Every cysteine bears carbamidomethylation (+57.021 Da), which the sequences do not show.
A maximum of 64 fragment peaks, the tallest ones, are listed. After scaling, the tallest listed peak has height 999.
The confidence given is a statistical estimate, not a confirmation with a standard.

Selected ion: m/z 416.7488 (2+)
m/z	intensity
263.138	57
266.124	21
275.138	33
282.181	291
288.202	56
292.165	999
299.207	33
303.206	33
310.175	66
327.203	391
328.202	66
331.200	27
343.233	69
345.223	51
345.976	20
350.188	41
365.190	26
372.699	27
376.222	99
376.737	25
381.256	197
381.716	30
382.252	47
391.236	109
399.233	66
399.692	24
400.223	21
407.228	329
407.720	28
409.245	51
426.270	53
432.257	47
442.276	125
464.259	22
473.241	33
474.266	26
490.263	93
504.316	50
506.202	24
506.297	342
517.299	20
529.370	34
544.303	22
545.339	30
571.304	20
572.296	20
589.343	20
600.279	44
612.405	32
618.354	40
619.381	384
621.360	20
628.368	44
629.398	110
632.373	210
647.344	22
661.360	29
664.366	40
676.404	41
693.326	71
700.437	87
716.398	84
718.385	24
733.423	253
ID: VNIVYKP, 99%
Formula: C40H65N9O10
Mass error: -2.9 ppm
Cleavages seen: 4 of 6
Protein: Type VI secretion system-associated protein (MXAN_4807, Q1D305)
Protein positions: 13-19
Species: Myxococcus xanthus
Order not shown by the fragments: Y5-P7
Fragment ions:
| m/z | ion |
|---|---|
| 299.207 | a3 |
| 310.175 | b3-NH3 |
| 327.203 | b3 |
| 376.222 | IVY internal |
| 391.236 | VYK internal |
| 407.228 | y3 |
| 409.245 | b4-NH3 |
| 426.270 | b4 |
| 490.263 | NIVY internal |
| 504.316 | IVYK internal |
| 506.297 | y4 |
| 619.381 | y5 |
| 716.398 | y6-NH3 |
| 733.423 | y6 |

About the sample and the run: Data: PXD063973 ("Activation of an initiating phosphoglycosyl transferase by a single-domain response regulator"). Sample species: Myxococcus xanthus DK 1622. Recorded for this sample: strain: DK1622 background; material: cells. enzyme=trypsin. The instrument was Orbitrap Exploris 480, and the fragmentation method was HCD.